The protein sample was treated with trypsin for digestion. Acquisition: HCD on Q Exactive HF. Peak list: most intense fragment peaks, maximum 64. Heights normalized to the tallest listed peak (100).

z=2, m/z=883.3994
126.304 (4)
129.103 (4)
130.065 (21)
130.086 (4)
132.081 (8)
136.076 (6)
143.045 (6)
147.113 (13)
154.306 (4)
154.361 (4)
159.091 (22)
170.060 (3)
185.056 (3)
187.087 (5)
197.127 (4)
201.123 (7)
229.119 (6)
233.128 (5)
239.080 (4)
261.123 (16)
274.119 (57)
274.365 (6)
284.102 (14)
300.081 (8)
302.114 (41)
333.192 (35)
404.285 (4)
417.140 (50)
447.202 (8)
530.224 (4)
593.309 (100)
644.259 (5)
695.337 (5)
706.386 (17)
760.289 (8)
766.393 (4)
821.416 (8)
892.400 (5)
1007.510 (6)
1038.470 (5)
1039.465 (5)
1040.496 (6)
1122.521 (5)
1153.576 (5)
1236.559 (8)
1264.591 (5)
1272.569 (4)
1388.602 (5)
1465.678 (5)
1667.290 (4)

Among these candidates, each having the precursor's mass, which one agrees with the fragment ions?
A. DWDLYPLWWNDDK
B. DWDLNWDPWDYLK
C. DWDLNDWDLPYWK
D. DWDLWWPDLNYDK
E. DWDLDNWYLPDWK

Answer: C
Ion matches (b and y): 5 for A, 8 for B, 12 for C, 5 for D and 8 for E.

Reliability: confident
Matched peaks: 147.113 y1, 333.192 y2, 593.309 y4, 706.386 y5, 821.416 y6, 1007.510 y7, 1122.521 y8, 1236.559 y9, 302.114 b2, 417.140 b3, 530.224 b4, 644.259 b5, 129.103 y1-H2O, 130.086 y1-NH3, 284.102 b2-H2O, 274.119 a2, 201.123 internal DL-CO, 229.119 internal DL, 233.128 internal PY-CO, 261.123 internal PY, 447.202 internal PYW, 136.076 immonium Y, 159.091 immonium W